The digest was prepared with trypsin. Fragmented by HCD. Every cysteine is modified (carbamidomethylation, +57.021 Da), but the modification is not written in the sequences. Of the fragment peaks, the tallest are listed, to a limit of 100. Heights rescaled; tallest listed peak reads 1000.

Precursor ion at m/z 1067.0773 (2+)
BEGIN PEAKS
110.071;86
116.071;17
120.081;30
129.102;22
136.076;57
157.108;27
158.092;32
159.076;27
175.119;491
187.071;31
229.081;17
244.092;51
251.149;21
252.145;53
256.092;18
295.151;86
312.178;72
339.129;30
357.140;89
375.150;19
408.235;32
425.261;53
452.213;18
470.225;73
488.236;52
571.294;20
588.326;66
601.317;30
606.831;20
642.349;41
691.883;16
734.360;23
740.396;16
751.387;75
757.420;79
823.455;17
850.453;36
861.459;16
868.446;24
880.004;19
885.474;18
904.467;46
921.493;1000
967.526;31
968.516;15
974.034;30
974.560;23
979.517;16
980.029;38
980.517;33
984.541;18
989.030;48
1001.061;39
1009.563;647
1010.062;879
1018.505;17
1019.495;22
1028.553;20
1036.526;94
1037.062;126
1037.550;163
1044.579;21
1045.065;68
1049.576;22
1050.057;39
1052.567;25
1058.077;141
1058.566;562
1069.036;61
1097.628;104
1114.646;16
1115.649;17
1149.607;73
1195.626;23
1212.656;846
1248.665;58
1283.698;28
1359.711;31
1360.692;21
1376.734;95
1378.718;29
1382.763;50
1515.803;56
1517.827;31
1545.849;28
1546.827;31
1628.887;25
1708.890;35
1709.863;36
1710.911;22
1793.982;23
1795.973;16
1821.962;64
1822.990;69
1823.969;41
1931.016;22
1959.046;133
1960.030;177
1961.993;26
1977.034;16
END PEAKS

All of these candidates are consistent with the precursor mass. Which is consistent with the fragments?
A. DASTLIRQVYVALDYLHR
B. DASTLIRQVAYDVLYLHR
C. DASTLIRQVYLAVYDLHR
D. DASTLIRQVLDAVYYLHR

D; DASTLIRQVLDAVYYLHR.

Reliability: confident
Assignments: 110.071 imm H, 136.076 imm Y, 157.108 y1-H2O, 158.092 y1-NH3, 159.076 a2, 175.119 y1, 187.071 b2, 251.149 internal LH, 256.092 b3-H2O, 295.151 y2-NH3, 312.178 y2, 357.140 b4-H2O, 375.150 b4, 408.235 y3-NH3, 425.261 y3, 470.225 b5-H2O, 488.236 b5, 571.294 y4-NH3, 588.326 y4, 601.317 b6, 606.831 b11 2+, 642.349 b12 2+, 691.883 b13 2+, 734.360 y5-NH3, 740.396 b7-NH3, 751.387 y5, 757.420 b7, 823.455 y13 2+, 850.453 y6, 868.446 b8-NH3, 880.004 y14 2+, 885.474 b8, 904.467 y7-NH3, 921.493 y7, 967.526 b9-NH3, 974.034 y16 2+, 980.029 b17 2+, 984.541 b9, 1001.061 y17-NH3 2+, 1009.563 y17 2+, 1010.062 y17 2+ isotope, 1018.505 y8-H2O, 1019.495 y8-NH3, 1036.526 y8, 1058.077 parent-H2O 2+, 1058.566 parent-NH3 2+, 1097.628 b10, 1149.607 y9, 1195.626 b11-NH3, 1212.656 b11, 1248.665 y10, 1283.698 b12, 1359.711 y11-NH3, 1376.734 y11, 1382.763 b13, 1515.803 y12-NH3, 1628.887 y13-NH3, 1708.890 b15, 1793.982 a16, 1821.962 b16, 1959.046 b17